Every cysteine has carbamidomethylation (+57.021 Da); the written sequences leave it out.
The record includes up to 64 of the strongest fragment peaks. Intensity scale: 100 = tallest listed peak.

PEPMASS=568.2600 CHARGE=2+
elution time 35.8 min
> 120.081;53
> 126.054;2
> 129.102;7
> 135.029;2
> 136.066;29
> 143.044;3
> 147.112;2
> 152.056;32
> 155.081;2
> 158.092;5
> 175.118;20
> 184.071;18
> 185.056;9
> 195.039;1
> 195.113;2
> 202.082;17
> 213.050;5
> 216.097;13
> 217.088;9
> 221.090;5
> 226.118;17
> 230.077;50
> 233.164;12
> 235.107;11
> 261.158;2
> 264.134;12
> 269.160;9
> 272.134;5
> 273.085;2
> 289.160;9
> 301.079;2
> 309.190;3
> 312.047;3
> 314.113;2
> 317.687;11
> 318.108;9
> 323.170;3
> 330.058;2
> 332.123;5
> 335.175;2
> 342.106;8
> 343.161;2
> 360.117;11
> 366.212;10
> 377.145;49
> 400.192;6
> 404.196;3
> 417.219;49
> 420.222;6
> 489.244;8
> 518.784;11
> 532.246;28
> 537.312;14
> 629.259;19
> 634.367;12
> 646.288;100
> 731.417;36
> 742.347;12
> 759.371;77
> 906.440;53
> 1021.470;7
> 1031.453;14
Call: NDFLNDQNR, 0.99
Mods: none
Error: +0.0 ppm
Matched intensity: 63%
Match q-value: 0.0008
Species: Homo sapiens
Observed mass: 1134.505 Da
Peptide ends: one end was not made by the enzyme
Residues whose order the peaks leave open: none
Assigned peaks:
175.12 y1 +R
289.16 y2 +N
417.22 y3 +Q
532.25 y4 +D
646.29 y5 +N
759.37 y6 +L
906.44 y7 +F
1021.47 y8 +D
230.08 b2 +ND
377.15 b3 +F
158.09 y1-NH3
272.13 y2-NH3
400.19 y3-NH3
629.26 y5-NH3
742.35 y6-NH3
213.05 b2-NH3
360.12 b3-NH3
202.08 a2
233.16 internal FL-CO
261.16 internal FL
343.16 internal LND
120.08 F immonium

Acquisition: Species: Homo sapiens. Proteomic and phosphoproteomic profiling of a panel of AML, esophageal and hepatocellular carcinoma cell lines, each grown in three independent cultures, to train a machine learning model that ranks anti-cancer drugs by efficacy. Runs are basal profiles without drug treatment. Digested with trypsin. Mass spectrometer: Q Exactive Plus.